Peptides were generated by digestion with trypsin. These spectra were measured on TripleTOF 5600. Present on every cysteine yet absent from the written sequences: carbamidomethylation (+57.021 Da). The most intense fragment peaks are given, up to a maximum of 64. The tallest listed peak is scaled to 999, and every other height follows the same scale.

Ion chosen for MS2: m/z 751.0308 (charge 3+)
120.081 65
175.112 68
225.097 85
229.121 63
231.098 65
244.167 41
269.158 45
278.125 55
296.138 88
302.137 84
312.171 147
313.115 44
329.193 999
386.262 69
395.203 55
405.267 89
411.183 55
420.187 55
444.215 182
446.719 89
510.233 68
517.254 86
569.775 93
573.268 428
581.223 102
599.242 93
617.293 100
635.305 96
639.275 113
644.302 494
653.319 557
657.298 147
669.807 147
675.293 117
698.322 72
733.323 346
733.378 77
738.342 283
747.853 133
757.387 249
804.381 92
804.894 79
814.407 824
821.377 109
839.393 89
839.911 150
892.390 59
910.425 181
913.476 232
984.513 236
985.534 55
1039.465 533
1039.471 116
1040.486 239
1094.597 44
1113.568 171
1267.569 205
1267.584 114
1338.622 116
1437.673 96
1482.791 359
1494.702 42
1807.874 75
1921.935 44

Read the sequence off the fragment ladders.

A precursor at m/z 751.0308 with charge 3+ means a neutral mass of 2250.071 Da.

Start at 19.018 (water plus a proton) and follow the y series from the C-terminus:
y 329.193: +310.175 = an open gap
y 444.215: +115.022 = D
y 573.268: +129.053 = E
y 644.302: +71.034 = A
y 757.387: +113.085 = L/I
y 814.407: +57.020 = G
y 913.476: +99.069 = V
y 984.513: +71.037 = A
y 1113.568: +129.055 = E
Last y ion to MH+: 1137.51 = an open gap

b series, N-terminal end first, starting from the mass of a proton (1.007):
b2 225.097: +224.090 = possibly H + S (order not shown)
b3 296.138: +71.041 = A
b4 395.203: +99.065 = V
b5 510.233: +115.030 = D
b6 639.275: +129.042 = E
b7 738.342: +99.067 = V
b8 839.393: +101.051 = T
b9 910.425: +71.032 = A
b10 1039.471: +129.046 = E
b12 1267.584: +228.113 = possibly D + L/I, or E + V, or M + P (order not shown)
b13 1338.622: +71.038 = A
b14 1437.673: +99.051 = V
b15 1494.702: +57.029 = G
b 1807.874: +313.172 = an open gap

Between the cleavages of b 1039.471 and y 1113.568, by the precursor mass: 99.05 = V

From these steps alone: (224.090 Da)AVDEVTAEVEAVGLAED(310.175 Da). I and L are not distinguished.

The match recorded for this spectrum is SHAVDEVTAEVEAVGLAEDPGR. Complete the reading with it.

224.090: SH, 224.091 by calculation
310.175: PGR, 310.175 by calculation
Peptide mass: 2250.076 Da (calculated).

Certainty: very strong
Matched peaks: 329.193 -> y3; 444.215 -> y4; 573.268 -> y5; 644.302 -> y6; 757.387 -> y7; 814.407 -> y8; 913.476 -> y9; 984.513 -> y10; 1113.568 -> y11; 225.097 -> b2; 296.138 -> b3; 395.203 -> b4; 510.233 -> b5; 639.275 -> b6; 738.342 -> b7; 839.393 -> b8; 910.425 -> b9; 1039.471 -> b10; 569.775 -> b11(2+); 1267.584 -> b12; 1338.622 -> b13; 669.807 -> b13(2+); 1437.673 -> b14; 1494.702 -> b15; 747.853 -> b15(2+); 839.911 -> b17(2+); 1807.874 -> b18; 312.171 -> y3-NH3; 278.125 -> b3-H2O; 821.377 -> b8-H2O; 446.719 -> b9-H2O(2+); 302.137 -> int TAE